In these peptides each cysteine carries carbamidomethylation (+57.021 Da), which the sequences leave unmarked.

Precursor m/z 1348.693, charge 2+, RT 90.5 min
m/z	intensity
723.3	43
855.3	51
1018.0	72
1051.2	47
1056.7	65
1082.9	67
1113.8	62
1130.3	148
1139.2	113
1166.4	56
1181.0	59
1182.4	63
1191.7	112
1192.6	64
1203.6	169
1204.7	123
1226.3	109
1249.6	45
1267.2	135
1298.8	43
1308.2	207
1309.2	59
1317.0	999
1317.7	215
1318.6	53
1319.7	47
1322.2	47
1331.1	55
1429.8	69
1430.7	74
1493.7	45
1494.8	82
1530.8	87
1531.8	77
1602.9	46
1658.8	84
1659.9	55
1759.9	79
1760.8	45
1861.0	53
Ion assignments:
y10: 1203.6
y10 13C: 1204.7
b20++: 1139.2
y13: 1530.8
y15: 1658.8
y16: 1759.9
y13 13C: 1531.8
y12 13C: 1430.7
y12: 1429.8
b11: 1166.4
y15 13C: 1659.9
y17: 1861.0
b14: 1493.7
b12-H2O: 1249.6
y16 13C: 1760.8
b6: 723.3
Top hit: M(+15.99)VSHHN(+0.98)LTTGATLINEQWLLTTAK (90%)
Mods: oxidation on M1 and deamidation on N6
Matched intensity: 30%
Order not shown by the fragments: M1-N6, G10-A11, N15-L20, T21-K24

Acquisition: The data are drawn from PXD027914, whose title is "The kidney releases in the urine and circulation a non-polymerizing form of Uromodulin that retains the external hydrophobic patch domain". The origin of the sample is Homo sapiens. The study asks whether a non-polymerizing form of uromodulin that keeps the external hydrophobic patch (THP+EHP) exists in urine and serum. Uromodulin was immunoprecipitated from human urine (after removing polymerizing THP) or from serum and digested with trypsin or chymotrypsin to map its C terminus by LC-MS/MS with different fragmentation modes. Recorded for this sample: method: Orbitrap Fusion Lumos, trypsin digest, CID. The peptides result from digestion with trypsin. The method of fragmentation was CID. Fragment tolerance: 0.5 m/z.